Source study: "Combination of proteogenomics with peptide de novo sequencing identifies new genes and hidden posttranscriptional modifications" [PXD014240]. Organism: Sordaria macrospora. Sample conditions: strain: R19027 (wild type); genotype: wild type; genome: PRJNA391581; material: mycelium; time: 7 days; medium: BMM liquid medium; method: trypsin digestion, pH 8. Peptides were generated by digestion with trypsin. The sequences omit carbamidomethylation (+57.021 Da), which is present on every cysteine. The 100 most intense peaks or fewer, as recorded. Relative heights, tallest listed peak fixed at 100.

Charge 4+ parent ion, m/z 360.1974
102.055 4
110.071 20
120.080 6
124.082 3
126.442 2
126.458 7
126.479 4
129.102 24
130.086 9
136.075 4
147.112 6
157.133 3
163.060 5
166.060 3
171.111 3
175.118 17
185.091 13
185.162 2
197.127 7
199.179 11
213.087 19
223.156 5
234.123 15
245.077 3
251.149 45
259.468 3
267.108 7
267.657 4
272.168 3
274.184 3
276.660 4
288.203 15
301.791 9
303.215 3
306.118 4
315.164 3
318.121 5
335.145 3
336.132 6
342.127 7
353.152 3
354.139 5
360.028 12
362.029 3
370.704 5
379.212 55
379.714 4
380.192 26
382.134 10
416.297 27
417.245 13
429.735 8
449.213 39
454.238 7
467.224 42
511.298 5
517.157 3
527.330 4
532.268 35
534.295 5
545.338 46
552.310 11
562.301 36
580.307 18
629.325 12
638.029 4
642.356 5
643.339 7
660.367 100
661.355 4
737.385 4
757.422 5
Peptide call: LHESITPDEIRK
How sure: near certain
Not ruled out: -
Modifications: none
Monoisotopic mass: 1436.7623 Da
Mass error: -1.3 ppm
Share of listed intensity explained: 70%
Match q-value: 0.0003
Taxon: Sordaria macrospora
Neutral mass: 1436.760 Da
Stretches of unproven order: L1-H2
Peak identities: 102.06 (imm E); 110.07 (imm H); 129.10 (y1-H2O+); 130.09 (y1-NH3+); 147.11 (y1+); 185.09 (internal PD-CO); 213.09 (internal PD); 223.16 (a2+); 245.08 (internal DE); 251.15 (b2+); 267.11 (internal HE); 303.22 (y2+); 336.13 (internal HES-H2O); 342.13 (internal PDE); 354.14 (internal HES); 370.70 (y6-NH3++); 379.21 (y6++); 379.71 (y6++ M+1); 380.19 (b3+); 416.30 (y3+); 429.74 (y7++); 449.21 (b4-H2O+); 467.22 (b4+); 527.33 (y4-H2O+); 545.34 (y4+); 552.31 (a5+); 562.30 (b5-H2O+); 580.31 (b5+); 642.36 (y5-H2O+); 643.34 (y5-NH3+); 660.37 (y5+); 757.42 (y6+)